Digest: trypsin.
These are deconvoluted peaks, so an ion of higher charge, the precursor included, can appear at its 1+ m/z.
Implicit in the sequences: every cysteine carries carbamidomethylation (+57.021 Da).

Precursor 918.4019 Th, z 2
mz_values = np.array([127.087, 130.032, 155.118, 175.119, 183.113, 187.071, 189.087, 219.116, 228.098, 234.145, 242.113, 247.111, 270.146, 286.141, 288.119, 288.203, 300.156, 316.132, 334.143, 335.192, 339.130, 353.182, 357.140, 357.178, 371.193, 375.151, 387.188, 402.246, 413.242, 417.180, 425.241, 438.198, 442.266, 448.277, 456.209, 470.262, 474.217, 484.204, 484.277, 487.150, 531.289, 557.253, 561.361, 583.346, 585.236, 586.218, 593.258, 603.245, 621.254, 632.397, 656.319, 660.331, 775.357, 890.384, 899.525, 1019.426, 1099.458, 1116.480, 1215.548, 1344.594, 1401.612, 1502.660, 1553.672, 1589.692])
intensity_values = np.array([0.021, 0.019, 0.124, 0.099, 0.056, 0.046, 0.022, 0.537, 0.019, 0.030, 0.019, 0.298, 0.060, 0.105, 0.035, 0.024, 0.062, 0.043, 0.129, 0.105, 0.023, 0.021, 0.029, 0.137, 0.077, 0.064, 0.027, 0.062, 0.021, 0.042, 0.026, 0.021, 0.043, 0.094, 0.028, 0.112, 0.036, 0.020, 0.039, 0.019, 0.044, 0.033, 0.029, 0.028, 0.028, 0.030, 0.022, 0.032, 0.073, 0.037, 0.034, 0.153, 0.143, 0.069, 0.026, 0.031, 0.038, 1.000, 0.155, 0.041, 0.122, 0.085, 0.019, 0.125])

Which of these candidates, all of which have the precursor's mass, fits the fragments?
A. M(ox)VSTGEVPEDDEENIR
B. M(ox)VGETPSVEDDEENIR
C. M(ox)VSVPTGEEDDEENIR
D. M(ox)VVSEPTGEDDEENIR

Answer: A, M(ox)VSTGEVPEDDEENIR. The counts of b and y ions that match are 17 for A, 10 for B, 13 for C and 10 for D.

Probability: 99%
Peaks accounted for:
1116.480	y(9)
219.116	a(2)
247.111	b(2)
1215.548	y(10)
660.331	y(5)
775.357	y(6)
357.178	int. ENI
334.143	b(3)
1589.692	y(14)
1401.612	y(12)
286.141	int. GEV
175.119	y(1)
1502.660	y(13)
371.193	b(4)-CH4SO
621.254	b(6)
890.384	y(7)
375.151	int. STGE
402.246	y(3)
270.146	b(3)-CH4SO
183.113	b(2)-CH4SO
187.071	int. GE
531.289	y(4)
316.132	b(3)-H2O
417.180	b(4)-H2O
1344.594	y(11)
1099.458	y(9)-NH3
288.119	int. TGE
557.253	b(6)-CH4SO
603.245	b(6)-H2O
1019.426	y(8)
387.188	int. TGEV
288.203	y(2)
189.087	int. ST
593.258	a(6)